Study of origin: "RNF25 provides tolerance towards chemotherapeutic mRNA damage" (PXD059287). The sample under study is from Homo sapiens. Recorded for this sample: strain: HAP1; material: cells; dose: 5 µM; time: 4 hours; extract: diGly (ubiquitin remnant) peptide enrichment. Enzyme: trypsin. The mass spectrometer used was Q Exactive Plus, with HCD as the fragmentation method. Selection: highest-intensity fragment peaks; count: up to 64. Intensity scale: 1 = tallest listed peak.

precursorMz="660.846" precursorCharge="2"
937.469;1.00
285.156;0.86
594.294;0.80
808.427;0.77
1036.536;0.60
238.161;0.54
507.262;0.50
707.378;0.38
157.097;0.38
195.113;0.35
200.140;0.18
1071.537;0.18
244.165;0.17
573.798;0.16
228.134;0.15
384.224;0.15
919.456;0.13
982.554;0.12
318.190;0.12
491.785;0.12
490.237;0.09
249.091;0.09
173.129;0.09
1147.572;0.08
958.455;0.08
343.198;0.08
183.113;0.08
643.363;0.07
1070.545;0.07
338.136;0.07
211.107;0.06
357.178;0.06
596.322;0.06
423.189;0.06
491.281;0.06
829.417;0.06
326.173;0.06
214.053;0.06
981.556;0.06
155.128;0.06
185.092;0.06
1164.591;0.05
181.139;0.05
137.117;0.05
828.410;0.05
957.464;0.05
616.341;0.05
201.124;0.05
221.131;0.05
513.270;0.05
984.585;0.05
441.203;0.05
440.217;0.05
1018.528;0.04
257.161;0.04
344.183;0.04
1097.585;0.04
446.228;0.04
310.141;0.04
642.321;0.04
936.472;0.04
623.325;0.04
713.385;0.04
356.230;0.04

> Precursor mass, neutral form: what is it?
The expression (m/z − 1.00728) × 2 evaluates to 1319.677 Da.

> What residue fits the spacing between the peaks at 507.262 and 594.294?
Measured gap 87.032 versus residue mass 87.032: a match to serine (S).

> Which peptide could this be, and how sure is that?
GVQVETISPGDGR[+6.0201]
Confidence: 99%

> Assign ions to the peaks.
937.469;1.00 y9
285.156;0.86 b3
594.294;0.80 y6
808.427;0.77 y8
1036.536;0.60 y10
238.161;0.54 y2
507.262;0.50 y5
707.378;0.38 y7
157.097;0.38 b2
195.113;0.35 ?
200.140;0.18 internal VQ-CO
1071.537;0.18 ?
244.165;0.17 ?
573.798;0.16 y11-H2O++
228.134;0.15 internal VQ
384.224;0.15 b4
919.456;0.13 y9-H2O
982.554;0.12 ?
318.190;0.12 ?
491.785;0.12 ?
490.237;0.09 y5-NH3
249.091;0.09 ?
173.129;0.09 internal IS-CO
1147.572;0.08 y11-NH3
958.455;0.08 ?
343.198;0.08 ?
183.113;0.08 internal IS-H2O
643.363;0.07 ?
1070.545;0.07 ?
338.136;0.07 ?
211.107;0.06 ?
357.178;0.06 internal QVE
596.322;0.06 ?
423.189;0.06 ?
491.281;0.06 ?
829.417;0.06 ?
326.173;0.06 internal ETI-H2O
214.053;0.06 ?
981.556;0.06 ?
155.128;0.06 ?
185.092;0.06 internal SP
1164.591;0.05 y11
181.139;0.05 y1
137.117;0.05 ?
828.410;0.05 ?
957.464;0.05 ?
616.341;0.05 ?
201.124;0.05 internal IS
221.131;0.05 ?
513.270;0.05 b5
984.585;0.05 ?
441.203;0.05 ?
440.217;0.05 ?
1018.528;0.04 y10-H2O
257.161;0.04 a3
344.183;0.04 internal ETI
1097.585;0.04 ?
446.228;0.04 ?
310.141;0.04 ?
642.321;0.04 ?
936.472;0.04 ?
623.325;0.04 y12-H2O++
713.385;0.04 ?
356.230;0.04 a4

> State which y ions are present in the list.
y1, y2, y5, y6, y7, y8, y9, y10 and y11.

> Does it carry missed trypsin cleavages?
No.

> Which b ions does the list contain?
b2, b3, b4 and b5.